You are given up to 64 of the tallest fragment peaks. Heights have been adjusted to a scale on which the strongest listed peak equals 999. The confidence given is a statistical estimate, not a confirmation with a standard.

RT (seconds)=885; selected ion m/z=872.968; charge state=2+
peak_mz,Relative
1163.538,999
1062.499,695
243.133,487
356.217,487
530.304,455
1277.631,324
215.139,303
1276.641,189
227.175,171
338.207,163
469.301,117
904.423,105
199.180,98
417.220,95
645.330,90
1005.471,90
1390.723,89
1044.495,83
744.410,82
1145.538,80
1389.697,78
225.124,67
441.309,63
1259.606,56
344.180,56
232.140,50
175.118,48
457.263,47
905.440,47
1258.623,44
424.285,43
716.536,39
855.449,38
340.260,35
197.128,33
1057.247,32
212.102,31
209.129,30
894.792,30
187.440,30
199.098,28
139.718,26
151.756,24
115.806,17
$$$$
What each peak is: 175.118 -> y1, 232.140 -> y2, 417.220 -> y4, 530.304 -> y5, 645.330 -> y6, 904.423 -> y8, 1005.471 -> y9, 1062.499 -> y10, 1163.538 -> y11, 1276.641 -> y12, 1389.697 -> y13, 243.133 -> b2, 356.217 -> b3, 469.301 -> b4, 1044.495 -> y10-H2O, 1145.538 -> y11-H2O, 1258.623 -> y12-H2O, 1259.606 -> y12-NH3, 225.124 -> b2-H2O, 338.207 -> b3-H2O, 215.139 -> a2, 441.309 -> a4, 199.180 -> int LL-CO, 227.175 -> int LL, 340.260 -> int LLL
Top hit: ELLLLTGTC(cam)VDLGQGR - high
Mods: carbamidomethylation on C9
Molecular formula: C74H129N21O25S
Cleavages seen: 12 of 15
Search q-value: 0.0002

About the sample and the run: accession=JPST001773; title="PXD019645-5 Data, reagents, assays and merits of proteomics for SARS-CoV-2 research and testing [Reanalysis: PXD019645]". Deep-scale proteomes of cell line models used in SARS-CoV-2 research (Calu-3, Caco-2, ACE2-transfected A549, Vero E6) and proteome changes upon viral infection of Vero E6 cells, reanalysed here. The peptides come from proteins digested with trypsin. Instrument used: Orbitrap Fusion Lumos.